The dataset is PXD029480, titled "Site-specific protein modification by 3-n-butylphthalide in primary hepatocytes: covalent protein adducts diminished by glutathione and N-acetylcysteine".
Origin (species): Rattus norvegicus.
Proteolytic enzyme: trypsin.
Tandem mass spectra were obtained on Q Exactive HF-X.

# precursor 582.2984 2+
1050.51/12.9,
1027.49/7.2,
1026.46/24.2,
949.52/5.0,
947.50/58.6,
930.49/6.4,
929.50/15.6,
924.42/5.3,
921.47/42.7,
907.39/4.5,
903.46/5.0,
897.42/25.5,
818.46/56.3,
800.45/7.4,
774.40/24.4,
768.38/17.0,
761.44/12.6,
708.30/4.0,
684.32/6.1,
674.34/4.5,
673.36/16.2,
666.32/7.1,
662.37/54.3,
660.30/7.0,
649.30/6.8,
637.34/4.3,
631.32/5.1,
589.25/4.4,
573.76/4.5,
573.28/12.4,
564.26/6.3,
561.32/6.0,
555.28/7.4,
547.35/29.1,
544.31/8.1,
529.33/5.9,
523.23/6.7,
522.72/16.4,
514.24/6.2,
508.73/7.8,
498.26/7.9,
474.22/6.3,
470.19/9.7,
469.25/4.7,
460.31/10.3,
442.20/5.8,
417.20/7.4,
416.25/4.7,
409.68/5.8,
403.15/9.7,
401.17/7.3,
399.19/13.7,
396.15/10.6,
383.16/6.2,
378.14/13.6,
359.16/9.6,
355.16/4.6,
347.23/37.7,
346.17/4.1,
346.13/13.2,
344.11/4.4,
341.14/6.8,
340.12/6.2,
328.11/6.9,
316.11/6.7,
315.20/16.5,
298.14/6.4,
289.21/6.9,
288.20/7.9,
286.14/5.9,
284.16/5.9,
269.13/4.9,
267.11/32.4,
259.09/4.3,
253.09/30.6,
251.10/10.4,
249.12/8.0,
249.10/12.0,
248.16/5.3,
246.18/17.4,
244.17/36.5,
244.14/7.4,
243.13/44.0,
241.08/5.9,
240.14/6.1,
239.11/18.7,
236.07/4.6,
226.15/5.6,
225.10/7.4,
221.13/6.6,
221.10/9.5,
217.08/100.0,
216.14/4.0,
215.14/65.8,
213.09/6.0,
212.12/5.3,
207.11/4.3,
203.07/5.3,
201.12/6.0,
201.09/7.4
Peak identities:
y2 +VK 246.18
y3 +T 347.23
y4 +L 460.31
y5 +S 547.35
y6 +D 662.37
y7 +V 761.44
y8 +G 818.46
y9 +E 947.50
b2 +SE 217.08
b3 +E 346.13
b4 +G 403.15
y5-H2O 529.33
y8-H2O 800.45
y9-H2O 929.50
y9-NH3 930.49
b3-H2O 328.11
prec-H2O^2 573.28
int(EGV) 286.14
int(DSLT) 417.20
Hits:
  SEEGVDSLTVK	90%
Modified residues: none
Formula: C48H82N12O21
Theoretical neutral mass: 1162.5717 Da
Intensity explained: 35%
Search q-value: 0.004
From protein: Mitochondrial proton/calcium exchanger protein (Letm1, Q5XIN6)
Position in protein: 362-372
Organism: Rattus norvegicus
Specificity: one end was not made by the enzyme
Residues whose order the peaks leave open: S1-E2, V10-K11